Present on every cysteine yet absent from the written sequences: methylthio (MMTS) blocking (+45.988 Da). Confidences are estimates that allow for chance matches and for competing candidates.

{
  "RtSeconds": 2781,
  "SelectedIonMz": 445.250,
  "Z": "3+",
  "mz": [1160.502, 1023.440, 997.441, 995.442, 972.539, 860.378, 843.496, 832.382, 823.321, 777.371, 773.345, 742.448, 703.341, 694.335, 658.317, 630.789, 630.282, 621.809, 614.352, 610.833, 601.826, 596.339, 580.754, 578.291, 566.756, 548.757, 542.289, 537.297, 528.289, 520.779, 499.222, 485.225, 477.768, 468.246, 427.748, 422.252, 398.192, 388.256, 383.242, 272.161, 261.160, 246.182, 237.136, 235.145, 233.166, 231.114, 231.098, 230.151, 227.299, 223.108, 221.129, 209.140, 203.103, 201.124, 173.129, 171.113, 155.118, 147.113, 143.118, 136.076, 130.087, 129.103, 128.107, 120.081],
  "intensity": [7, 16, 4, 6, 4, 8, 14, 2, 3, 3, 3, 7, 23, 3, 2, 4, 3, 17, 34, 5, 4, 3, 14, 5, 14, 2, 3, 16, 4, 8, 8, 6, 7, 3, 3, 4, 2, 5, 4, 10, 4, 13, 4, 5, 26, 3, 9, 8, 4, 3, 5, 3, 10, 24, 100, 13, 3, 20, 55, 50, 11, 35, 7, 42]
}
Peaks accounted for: 147.113 = y1 +K; 388.256 = y4 +AGL; 614.352 = y6 +PE; 742.448 = y7 +K; 843.496 = y8 +T; 422.252 = y8^2; 972.539 = y9 +E; 537.297 = y10^2 +T; 610.833 = y11^2 +F; 261.160 = b2 +LF; 129.103 = y1-H2O; 130.087 = y1-NH3; 596.339 = y6-H2O; 477.768 = y9-H2O^2; 528.289 = y10-H2O^2; 601.826 = y11-H2O^2; 233.166 = a2; 468.246 = PEAGL internal; 120.081 = imm(F)
Suggested sequence: LFTETKPEAGLK, 99%
Modified residues: none; Elemental formula: C61H100N14O19; Calculated mass: 1332.7289 Da; Intensity explained: 33%; Bond coverage: 8 of 11; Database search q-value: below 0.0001

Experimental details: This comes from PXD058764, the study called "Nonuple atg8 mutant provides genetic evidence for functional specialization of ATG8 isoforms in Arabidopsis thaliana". The sample was taken from Arabidopsis thaliana. Proteolysis: trypsin. Instrument: Orbitrap Exploris 480; fragmentation: HCD.